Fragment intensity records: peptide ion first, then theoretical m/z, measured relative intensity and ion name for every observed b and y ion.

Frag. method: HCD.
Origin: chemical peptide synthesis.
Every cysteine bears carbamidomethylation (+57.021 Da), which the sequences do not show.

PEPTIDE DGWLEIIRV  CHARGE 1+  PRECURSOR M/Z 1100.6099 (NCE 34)
985.58 100 = y8
601.26 32 = b5
359.14 26 = b3
500.36 17 = y4
472.22 15 = b4
714.35 13 = b6
983.53 9 = b8
387.27 4 = y3
274.19 4 = y2
827.43 3 = b7
629.40 3 = y5
928.56 2 = y7
742.48 2 = y6

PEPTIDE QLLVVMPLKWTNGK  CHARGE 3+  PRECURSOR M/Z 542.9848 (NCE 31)
472.27 100 = y8++
537.79 69 = y9++
943.54 68 = y8
636.86 47 = y11++
587.33 45 = y10++
693.40 44 = y12++
605.30 30 = y5
733.40 25 = y6
204.13 20 = y2
147.11 20 = y1
242.15 18 = b2
1074.58 13 = y9
846.48 9 = y7
1173.64 8 = y10
419.22 8 = y4
355.23 7 = b3
367.20 7 = y6++
318.18 5 = y3
423.75 4 = y7++
684.41 3 = b6
749.94 3 = y13++
454.30 2 = b4

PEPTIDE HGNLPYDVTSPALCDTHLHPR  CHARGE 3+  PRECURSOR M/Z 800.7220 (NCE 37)
422.21 100 = b4
272.17 94 = y2
175.12 94 = y1
309.13 71 = b3
1316.65 65 = y11
797.36 58 = b7
1035.48 57 = y8
760.42 51 = y6
195.09 50 = b2
409.23 43 = y3
1148.56 38 = y9
659.37 29 = y5
522.31 25 = y4
1504.73 25 = y13
1219.60 20 = y10
875.45 19 = y7
682.33 18 = b6
1046.52 16 = y18++
702.35 14 = y12++
260.14 13 = b5++

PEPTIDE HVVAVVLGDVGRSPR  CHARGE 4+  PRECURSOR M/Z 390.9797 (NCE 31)
478.77 100 = y9++
336.20 81 = y6++
336.20 81 = b3
422.23 68 = y8++
407.24 52 = b4
506.31 42 = b5
528.30 31 = y10++
237.13 23 = b2
605.38 13 = b6
175.12 13 = y1
393.71 5 = y7++
272.17 3 = y2
515.30 3 = y4
359.20 2 = y3
286.67 2 = y5++

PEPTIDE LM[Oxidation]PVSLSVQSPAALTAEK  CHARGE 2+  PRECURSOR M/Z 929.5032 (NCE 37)
800.45 100 = y8
261.13 84 = b2
448.24 68 = y4
887.48 59 = y9
1201.64 40 = y12
561.32 38 = y5
1015.54 31 = y10
1401.76 30 = y14
632.36 29 = y6
347.19 24 = y3
1114.61 19 = y11
147.11 17 = y1
1597.88 14 = y16
1314.73 14 = y13
276.16 13 = y2
457.25 8 = b4
544.28 6 = b5
703.40 5 = y7
444.25 4 = y9++
1500.83 3 = y15

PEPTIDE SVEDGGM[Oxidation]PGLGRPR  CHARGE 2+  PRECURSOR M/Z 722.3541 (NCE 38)
187.11 100 = b2
376.73 83 = y7++
752.45 66 = y7
272.17 60 = y2
507.27 51 = y10++
175.12 32 = y1
485.29 18 = y4
629.30 11 = y12++